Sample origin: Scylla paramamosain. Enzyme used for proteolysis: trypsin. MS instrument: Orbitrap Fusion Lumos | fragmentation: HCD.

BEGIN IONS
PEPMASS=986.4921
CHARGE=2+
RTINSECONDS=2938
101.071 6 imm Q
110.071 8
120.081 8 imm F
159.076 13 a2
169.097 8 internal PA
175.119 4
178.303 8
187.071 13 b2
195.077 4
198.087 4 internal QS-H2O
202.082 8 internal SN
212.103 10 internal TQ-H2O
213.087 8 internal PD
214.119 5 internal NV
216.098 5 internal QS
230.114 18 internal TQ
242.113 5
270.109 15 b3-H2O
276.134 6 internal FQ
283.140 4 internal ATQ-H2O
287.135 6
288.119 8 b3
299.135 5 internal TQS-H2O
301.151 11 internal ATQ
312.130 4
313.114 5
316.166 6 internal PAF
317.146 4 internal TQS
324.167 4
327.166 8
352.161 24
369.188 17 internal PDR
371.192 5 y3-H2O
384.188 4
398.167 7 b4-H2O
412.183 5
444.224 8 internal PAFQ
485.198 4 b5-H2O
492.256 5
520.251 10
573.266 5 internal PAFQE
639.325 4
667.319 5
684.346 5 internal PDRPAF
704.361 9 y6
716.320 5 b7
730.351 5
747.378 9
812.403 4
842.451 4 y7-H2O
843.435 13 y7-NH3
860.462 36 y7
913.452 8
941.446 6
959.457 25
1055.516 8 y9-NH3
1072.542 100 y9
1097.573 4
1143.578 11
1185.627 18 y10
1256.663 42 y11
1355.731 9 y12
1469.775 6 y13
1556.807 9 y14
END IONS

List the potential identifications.
1) DATQSNVAIPDRPAFQEL (99%)